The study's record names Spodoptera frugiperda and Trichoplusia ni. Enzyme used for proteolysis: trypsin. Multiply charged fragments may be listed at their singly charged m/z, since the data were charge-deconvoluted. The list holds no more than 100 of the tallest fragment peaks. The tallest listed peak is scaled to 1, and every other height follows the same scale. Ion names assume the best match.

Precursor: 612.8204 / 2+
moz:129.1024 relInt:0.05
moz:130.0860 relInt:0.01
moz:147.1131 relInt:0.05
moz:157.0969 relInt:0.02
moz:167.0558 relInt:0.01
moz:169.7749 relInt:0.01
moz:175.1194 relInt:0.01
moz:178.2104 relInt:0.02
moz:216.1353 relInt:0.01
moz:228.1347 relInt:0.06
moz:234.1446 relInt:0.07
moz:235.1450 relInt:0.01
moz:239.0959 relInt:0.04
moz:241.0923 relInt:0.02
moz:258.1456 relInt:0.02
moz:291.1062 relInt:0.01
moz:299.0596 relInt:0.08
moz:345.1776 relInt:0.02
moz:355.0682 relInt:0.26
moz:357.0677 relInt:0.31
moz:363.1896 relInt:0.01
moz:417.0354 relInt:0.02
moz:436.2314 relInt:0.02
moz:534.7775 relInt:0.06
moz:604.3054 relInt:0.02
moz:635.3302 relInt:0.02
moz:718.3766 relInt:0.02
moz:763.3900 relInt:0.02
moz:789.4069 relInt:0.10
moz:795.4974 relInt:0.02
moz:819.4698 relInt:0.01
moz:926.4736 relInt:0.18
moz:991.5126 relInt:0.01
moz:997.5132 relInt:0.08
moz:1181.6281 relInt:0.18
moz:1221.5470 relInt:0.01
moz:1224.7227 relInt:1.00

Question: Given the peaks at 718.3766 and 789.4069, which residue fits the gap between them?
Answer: Measured gap 71.0303 versus residue mass 71.0371: a match to alanine (A).

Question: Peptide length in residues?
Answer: Number of residues: 11.

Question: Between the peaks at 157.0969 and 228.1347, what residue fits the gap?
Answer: The residue matching the gap of 71.0378 is alanine (A), residue mass 71.0371.

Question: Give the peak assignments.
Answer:
926.4736  y(8)
789.4069  y(7)
997.5132  y(9)
234.1446  y(2)
534.7775  y(10)(2+)
228.1347  b(2)
129.1024  a(1)
147.1131  y(1)
436.2314  b(4)
157.0969  b(1)
763.3900  b(7)
345.1776  y(3)-H2O
604.3054  p-NH3(2+)
718.3766  y(6)
635.3302  b(6)
991.5126  b(9)
363.1896  y(3)
130.0860  y(1)-NH3
216.1353  y(2)-H2O

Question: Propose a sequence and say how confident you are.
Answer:
- (+43.01)-LAAHAQQVESK [85%]
- anything else [15%]

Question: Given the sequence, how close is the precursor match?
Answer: Calc. m/z 612.8202, error +0.3 ppm.

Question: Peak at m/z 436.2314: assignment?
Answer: The ion b(4) accounts for m/z 436.2314: the first 4 residues (LAAH), charge 1+.

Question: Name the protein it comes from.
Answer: Ribosome-binding protein 1-like isoform X1 (LOC113504836, A0A7E5WSG9, Trichoplusia ni), residues 579 to 589.